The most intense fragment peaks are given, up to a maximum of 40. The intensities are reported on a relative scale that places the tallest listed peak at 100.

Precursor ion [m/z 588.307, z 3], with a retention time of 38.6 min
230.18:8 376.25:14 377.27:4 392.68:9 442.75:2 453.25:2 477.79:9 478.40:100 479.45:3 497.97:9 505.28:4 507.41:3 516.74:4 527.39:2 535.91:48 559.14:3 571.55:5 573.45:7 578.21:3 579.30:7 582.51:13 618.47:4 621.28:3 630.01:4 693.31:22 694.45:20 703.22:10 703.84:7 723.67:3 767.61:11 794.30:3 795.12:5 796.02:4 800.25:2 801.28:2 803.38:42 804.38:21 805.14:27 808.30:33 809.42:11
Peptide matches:
1) [+229.1629]-FSDNGFLM[+15.9949]TEK[+229.1629] (near certain)
Molecular formula: C73[13C]8H125N15[15N]2O24S; Explained intensity: 22%; Bonds covered: 4 of 10; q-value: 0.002; Source protein: Beta-mannosidase (MANBA, O00462); Location: 839-849; Species: Homo sapiens
Matched peaks: 535.91 (y7^2), 693.31 (b4), 376.25 (y1), 582.51 (prec-H2O^3), 505.28 (y2), 630.01 (b9^2), 507.41 (y6^2)

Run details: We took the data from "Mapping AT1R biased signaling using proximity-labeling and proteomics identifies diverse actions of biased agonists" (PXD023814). Derived from Homo sapiens. Conditions of this sample: material: cells (streptavidin-enriched proximity-labeled proteins); genotype: doxycycline-inducible AT1R-APEX overexpression; extract: biotin-streptavidin enrichment; method: TMT multiplexed labeling, Orbitrap. The digest was prepared with trypsin. Fragmentation was done with CID. The fragment scans are low resolution (about ±0.5 m/z).